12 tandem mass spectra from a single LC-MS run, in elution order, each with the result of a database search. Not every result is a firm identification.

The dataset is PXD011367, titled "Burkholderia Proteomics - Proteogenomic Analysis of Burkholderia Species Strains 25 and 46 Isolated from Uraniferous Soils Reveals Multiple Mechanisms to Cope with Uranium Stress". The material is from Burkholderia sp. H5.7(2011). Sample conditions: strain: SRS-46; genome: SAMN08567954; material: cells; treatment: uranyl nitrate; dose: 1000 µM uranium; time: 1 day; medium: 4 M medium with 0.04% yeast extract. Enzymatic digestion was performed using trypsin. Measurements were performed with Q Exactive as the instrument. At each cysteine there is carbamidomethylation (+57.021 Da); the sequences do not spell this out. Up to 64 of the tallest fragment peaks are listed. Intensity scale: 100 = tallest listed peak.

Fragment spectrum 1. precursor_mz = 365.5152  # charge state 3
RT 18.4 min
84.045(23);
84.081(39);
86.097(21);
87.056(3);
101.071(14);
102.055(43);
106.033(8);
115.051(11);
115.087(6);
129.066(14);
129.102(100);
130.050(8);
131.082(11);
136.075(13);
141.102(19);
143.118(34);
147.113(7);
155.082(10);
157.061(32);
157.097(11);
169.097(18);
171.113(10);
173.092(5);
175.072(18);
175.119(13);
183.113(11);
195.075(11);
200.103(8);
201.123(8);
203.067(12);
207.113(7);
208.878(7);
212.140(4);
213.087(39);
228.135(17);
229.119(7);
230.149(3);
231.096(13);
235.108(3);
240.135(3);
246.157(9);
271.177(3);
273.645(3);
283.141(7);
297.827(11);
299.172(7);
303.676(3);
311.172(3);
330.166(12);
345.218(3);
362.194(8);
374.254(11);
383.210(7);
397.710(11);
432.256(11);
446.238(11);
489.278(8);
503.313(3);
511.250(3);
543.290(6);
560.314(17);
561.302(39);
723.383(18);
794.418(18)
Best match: SDPAYADKAR selected as M+1
Match probability: 99%
Other contenders: none close
Molecular formula: C46H72N14O17
Bond coverage: 8 of 9
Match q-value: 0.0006
Fragment ions: y1 = 175.119 | y2 = 246.157 | y3 = 374.254 | y4 = 489.278 | y5 = 560.314 | y6 = 723.383 | y6^2+ = 362.194 | y7 = 794.418 | y7^2+ = 397.710 | y8^2+ = 446.238 | y8^3+ = 297.827 | b2 = 203.067 | y5-NH3 = 543.290 | a2 = 175.072 | K-NH3 immonium = 84.081 | Y immonium = 136.075

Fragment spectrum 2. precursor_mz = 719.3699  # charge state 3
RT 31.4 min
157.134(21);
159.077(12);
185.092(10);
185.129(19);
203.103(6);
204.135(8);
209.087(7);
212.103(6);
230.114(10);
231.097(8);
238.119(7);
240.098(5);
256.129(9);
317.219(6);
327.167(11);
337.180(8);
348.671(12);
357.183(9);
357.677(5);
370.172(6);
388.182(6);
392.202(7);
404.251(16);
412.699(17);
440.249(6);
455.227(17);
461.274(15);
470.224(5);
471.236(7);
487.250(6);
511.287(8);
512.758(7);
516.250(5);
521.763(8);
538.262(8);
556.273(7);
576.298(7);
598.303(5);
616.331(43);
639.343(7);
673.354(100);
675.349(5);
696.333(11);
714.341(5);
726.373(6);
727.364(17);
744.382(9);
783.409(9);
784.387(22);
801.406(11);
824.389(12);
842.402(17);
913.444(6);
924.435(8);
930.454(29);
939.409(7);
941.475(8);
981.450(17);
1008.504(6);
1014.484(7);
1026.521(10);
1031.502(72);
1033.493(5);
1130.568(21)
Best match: unassigned

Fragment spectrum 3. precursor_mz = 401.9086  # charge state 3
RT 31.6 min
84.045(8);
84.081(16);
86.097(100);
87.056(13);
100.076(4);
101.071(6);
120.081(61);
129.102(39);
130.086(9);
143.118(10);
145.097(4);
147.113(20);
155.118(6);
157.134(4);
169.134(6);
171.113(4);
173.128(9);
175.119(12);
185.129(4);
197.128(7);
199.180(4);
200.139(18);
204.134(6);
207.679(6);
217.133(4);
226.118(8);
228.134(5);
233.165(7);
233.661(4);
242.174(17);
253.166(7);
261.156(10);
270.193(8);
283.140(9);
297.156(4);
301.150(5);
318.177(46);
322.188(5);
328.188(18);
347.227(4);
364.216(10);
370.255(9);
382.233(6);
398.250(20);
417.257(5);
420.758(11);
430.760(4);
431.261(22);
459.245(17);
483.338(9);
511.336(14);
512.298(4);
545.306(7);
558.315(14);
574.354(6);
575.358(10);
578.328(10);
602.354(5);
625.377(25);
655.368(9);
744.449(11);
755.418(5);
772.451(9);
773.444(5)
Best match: IRQINFIGNK selected as M+1
Match probability: 99%
Other contenders: none close
Molecular formula: C54H91N17O14
Bond coverage: 9 of 9
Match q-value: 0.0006
Fragment ions: y1 = 147.113 | y2 = 261.156 | y3 = 318.177 | y4 = 431.261 | y5 = 578.328 | y9^2+ = 545.306 | b2 = 270.193 | b3 = 398.250 | b4 = 511.336 | b5 = 625.377 | b6 = 772.451 | y1-H2O = 129.102 | y1-NH3 = 130.086 | y3-NH3 = 301.150 | b2-NH3 = 253.166 | b6-NH3 = 755.418 | a3 = 370.255 | a4 = 483.338 | a6 = 744.449 | internal IG-CO = 143.118 | internal IG = 171.113 | internal IN-CO = 200.139 | internal IN = 228.134 | Q-NH3 immonium = 84.045 | K-NH3 immonium = 84.081 | L/I immonium = 86.097 | N immonium = 87.056 | Q immonium = 101.071 | F immonium = 120.081

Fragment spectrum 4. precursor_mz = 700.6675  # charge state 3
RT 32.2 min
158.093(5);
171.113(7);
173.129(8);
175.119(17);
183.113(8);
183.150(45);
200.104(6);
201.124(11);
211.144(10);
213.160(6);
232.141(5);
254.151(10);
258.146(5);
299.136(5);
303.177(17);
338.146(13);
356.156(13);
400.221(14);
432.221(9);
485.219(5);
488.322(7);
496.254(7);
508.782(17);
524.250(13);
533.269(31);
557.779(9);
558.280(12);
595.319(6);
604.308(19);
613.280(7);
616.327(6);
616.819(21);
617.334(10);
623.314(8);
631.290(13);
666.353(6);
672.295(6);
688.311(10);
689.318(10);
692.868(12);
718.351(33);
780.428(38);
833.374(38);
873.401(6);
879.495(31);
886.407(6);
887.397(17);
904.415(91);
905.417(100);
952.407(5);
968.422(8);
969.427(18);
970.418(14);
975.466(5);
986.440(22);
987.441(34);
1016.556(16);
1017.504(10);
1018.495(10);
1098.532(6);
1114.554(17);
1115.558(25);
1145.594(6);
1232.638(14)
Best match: no peptide assigned

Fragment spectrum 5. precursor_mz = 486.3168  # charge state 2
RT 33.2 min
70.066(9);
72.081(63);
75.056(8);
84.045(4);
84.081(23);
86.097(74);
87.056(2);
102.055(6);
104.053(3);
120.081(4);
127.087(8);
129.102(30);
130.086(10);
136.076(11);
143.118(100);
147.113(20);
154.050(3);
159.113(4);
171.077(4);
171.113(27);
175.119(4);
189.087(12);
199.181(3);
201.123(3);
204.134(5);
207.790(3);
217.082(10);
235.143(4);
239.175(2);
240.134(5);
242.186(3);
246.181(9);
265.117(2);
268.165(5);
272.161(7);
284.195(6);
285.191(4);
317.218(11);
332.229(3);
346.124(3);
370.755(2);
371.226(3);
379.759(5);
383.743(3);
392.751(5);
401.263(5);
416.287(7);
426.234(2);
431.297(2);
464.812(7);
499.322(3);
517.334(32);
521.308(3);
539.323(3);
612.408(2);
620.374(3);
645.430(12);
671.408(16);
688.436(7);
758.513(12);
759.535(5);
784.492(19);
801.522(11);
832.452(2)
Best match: GILK[Carbamyl]TVAVK
Match probability: 90%
Other contenders: none close
Molecular formula: C44H82N12O12
Bond coverage: 7 of 8
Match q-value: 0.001
Fragment ions: y1 = 147.113 | y2 = 246.181 | y3 = 317.218 | y4 = 416.287 | y5 = 517.334 | y6 = 688.436 | y7 = 801.522 | y7^2+ = 401.263 | b2 = 171.113 | b3 = 284.195 | y1-H2O = 129.102 | y1-NH3 = 130.086 | y5-H2O = 499.322 | y6-NH3 = 671.408 | y7-NH3 = 784.492 | y7-NH3^2+ = 392.751 | b5-NH3 = 539.323 | a2 = 143.118 | internal TV = 201.123 | internal TVA = 272.161 | internal LK[Carbamyl] = 285.191 | internal TVAV = 371.226 | V immonium = 72.081 | K-NH3 immonium = 84.081 | L/I immonium = 86.097

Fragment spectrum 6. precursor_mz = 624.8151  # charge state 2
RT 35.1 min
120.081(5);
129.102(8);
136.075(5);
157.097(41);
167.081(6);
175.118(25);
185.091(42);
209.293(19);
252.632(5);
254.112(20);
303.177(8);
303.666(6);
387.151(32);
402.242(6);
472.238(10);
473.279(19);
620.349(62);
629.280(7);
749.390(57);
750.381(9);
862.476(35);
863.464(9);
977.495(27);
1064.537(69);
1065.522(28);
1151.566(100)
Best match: PSSDLEFAVQR
Match probability: 99%
Other contenders: none close
Molecular formula: C54H85N15O19
Bond coverage: 10 of 10
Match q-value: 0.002
Fragment ions: y1 = 175.118 | y2 = 303.177 | y3 = 402.242 | y4 = 473.279 | y5 = 620.349 | y6 = 749.390 | y7 = 862.476 | y8 = 977.495 | y9 = 1064.537 | y10 = 1151.566 | b2 = 185.091 | b4 = 387.151 | b6 = 629.280 | b2-H2O = 167.081 | b3-H2O = 254.112 | a2 = 157.097 | F immonium = 120.081

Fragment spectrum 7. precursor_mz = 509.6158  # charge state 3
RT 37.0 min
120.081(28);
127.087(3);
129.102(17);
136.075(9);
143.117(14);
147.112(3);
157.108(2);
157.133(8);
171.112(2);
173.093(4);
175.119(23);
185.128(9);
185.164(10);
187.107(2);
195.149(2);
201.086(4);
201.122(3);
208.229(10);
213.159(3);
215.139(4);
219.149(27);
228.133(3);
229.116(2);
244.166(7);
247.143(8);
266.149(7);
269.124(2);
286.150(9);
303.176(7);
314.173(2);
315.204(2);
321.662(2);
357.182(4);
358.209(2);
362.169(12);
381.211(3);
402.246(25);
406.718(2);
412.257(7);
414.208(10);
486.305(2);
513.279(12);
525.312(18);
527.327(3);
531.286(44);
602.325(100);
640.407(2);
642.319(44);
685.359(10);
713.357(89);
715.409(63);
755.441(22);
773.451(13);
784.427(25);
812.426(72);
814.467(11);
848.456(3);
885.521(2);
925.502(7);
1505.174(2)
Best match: none found

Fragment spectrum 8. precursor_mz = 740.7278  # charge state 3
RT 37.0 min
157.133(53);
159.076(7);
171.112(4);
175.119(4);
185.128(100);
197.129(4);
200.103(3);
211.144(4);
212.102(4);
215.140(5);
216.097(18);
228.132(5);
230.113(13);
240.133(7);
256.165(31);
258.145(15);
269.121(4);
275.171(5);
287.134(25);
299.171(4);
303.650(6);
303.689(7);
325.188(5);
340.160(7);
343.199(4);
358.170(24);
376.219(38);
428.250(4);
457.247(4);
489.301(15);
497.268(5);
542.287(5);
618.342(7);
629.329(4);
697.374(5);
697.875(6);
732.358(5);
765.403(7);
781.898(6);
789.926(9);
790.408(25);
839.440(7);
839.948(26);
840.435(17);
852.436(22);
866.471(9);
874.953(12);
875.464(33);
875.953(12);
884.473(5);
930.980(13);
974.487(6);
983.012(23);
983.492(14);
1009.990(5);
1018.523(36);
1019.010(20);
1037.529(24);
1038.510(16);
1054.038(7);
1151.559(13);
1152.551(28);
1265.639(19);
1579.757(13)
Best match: LAASQAVGEKLN[Deamidated]GQSFEITQK
Match probability: 90%
Other contenders: LAASQAVGEKLNGQ[Deamidated]SFEITQK (confidence 5%)
Molecular formula: C96H158N26O34
Bond coverage: 17 of 20
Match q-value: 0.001
Fragment ions (first sequence): y2 = 275.171 | y3 = 376.219 | y4 = 489.301 | y5 = 618.342 | y6 = 765.403 | y7 = 852.436 | y9 = 1037.529 | y10 = 1152.551 | y11 = 1265.639 | y12^2+ = 697.374 | y14^2+ = 790.408 | y15^2+ = 839.948 | y16^2+ = 875.464 | y18^2+ = 983.012 | y19^2+ = 1018.523 | y20^2+ = 1054.038 | b2 = 185.128 | b3 = 256.165 | b4 = 343.199 | b6 = 542.287 | y2-NH3 = 258.145 | y14-NH3^2+ = 781.898 | y17-NH3^2+ = 930.980 | y18-NH3^2+ = 974.487 | y19-NH3^2+ = 1009.990 | b4-H2O = 325.188 | a2 = 157.133 | internal AS = 159.076 | internal AV = 171.112 | internal IT-H2O = 197.129 | internal QA = 200.103 | internal TQ-H2O = 212.102 | internal IT = 215.140 | internal SQ = 216.097 | internal AVG = 228.132 | internal TQ = 230.113 | internal ASQ = 287.134 | internal QAV = 299.171 | internal AASQ = 358.170 | internal GEKL = 428.250 | y12^2+ isotope = 697.875

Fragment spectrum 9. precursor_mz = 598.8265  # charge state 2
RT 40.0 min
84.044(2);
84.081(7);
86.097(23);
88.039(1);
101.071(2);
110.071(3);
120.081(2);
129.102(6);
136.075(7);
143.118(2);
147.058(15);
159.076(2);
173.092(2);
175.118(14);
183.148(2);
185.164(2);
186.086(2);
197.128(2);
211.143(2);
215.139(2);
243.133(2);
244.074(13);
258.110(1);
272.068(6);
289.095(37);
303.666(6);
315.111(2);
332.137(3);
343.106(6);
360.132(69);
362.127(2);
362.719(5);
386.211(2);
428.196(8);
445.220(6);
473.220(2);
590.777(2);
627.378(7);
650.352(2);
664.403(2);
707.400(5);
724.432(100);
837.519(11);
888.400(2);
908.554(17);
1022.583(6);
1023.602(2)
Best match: [Carbamyl]-MNALPPLLER
Match probability: 80%
Other contenders: none close
Fragment ions: y1 = 175.118 | y5 = 627.378 | y6 = 724.432 | y6^2+ = 362.719 | y7 = 837.519 | y8 = 908.554 | y9 = 1022.583 | b2 = 289.095 | b3 = 360.132 | b4 = 473.220 | y6-NH3 = 707.400 | b2-NH3 = 272.068 | b3-NH3 = 343.106 | a1 = 147.058 | a3 = 332.137 | a4 = 445.220 | internal LP-CO = 183.148 | internal NA = 186.086 | internal LP = 211.143 | internal LE-CO = 215.139 | internal LE = 243.133 | E-H2O immonium = 84.044 | L/I immonium = 86.097

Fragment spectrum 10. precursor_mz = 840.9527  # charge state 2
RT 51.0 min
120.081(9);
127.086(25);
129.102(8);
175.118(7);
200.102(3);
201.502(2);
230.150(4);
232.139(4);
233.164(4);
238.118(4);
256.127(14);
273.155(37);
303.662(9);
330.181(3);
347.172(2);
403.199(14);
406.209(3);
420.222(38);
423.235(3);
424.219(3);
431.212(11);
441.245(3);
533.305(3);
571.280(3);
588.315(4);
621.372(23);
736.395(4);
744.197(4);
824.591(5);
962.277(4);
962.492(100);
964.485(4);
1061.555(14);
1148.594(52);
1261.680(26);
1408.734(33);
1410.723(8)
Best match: TK[Carbamyl]FISVPEDYLLGR
Match probability: 85%
Other contenders: none close
Molecular formula: C77H121N19O23
Bond coverage: 9 of 13
Fragment ions: y1 = 175.118 | y2 = 232.139 | y5 = 621.372 | y6 = 736.395 | y8 = 962.492 | y9 = 1061.555 | y10 = 1148.594 | y11 = 1261.680 | y12 = 1408.734 | b2 = 273.155 | b3 = 420.222 | b4 = 533.305 | y7-H2O^2+ = 424.219 | b2-NH3 = 256.127 | b3-NH3 = 403.199 | F immonium = 120.081

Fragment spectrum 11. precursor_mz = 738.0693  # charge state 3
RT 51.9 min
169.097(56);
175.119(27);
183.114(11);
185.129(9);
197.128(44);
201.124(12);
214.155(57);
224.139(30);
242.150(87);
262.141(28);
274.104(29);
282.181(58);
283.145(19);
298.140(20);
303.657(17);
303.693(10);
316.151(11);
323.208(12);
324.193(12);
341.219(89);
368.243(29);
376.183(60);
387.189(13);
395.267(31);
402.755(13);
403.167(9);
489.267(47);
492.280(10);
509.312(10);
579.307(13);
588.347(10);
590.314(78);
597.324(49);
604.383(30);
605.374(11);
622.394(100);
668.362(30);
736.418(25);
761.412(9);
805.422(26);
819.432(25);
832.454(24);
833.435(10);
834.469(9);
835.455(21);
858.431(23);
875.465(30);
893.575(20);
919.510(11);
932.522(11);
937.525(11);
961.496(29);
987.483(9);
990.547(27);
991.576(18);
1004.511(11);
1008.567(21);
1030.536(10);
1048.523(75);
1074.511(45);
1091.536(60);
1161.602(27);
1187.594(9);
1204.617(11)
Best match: QLVPAILSDALSENK[Carbamyl]TLNDK
Match probability: 90%
Other contenders: none close
Molecular formula: C95H162N26O34
Bond coverage: 14 of 19
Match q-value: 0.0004
Fragment ions: y2 = 262.141 | y3 = 376.183 | y4 = 489.267 | y5 = 590.314 | y6 = 761.412 | y7 = 875.465 | y8 = 1004.511 | y9 = 1091.536 | y10 = 1204.617 | b2 = 242.150 | b3 = 341.219 | b5 = 509.312 | b6 = 622.394 | b9 = 937.525 | b10 = 1008.567 | y7-NH3 = 858.431 | y8-NH3 = 987.483 | y9-NH3 = 1074.511 | y10-NH3 = 1187.594 | b2-H2O = 224.139 | b3-H2O = 323.208 | b3-NH3 = 324.193 | b5-NH3 = 492.280 | b6-H2O = 604.383 | b6-NH3 = 605.374 | a2 = 214.155 | internal PA = 169.097 | internal LS-H2O = 183.114 | internal AI = 185.129 | internal VP = 197.128 | internal LS = 201.124 | internal SDA = 274.104 | internal PAI = 282.181 | internal LSD-H2O = 298.140 | internal LSD = 316.151 | internal LSDA = 387.189 | internal PAIL = 395.267 | internal PAILSD = 597.324

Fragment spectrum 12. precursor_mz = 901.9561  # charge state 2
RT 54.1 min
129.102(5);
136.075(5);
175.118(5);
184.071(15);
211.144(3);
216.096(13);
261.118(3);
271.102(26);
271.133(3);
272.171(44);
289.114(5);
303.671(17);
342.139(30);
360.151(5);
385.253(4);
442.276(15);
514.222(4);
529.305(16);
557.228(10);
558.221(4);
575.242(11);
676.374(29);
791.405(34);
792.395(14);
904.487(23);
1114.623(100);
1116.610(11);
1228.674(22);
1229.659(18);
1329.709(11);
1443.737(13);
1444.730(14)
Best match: [Carbamyl]-SASANTNPLLDFSGLPR
Match probability: 90%
Other contenders: none close
Molecular formula: C77H123N23O27
Bond coverage: 13 of 16
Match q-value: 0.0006
Fragment ions: y1 = 175.118 | y2 = 272.171 | y3 = 385.253 | y4 = 442.276 | y5 = 529.305 | y6 = 676.374 | y7 = 791.405 | y8 = 904.487 | y10 = 1114.623 | y11 = 1228.674 | y12 = 1329.709 | y13 = 1443.737 | b3 = 289.114 | b4 = 360.151 | b6 = 575.242 | b2-H2O = 184.071 | b3-H2O = 271.102 | b4-H2O = 342.139 | b6-H2O = 557.228 | b6-NH3 = 558.221 | a3 = 261.118 | internal PL = 211.144 | internal NT = 216.096 | y13 isotope = 1444.730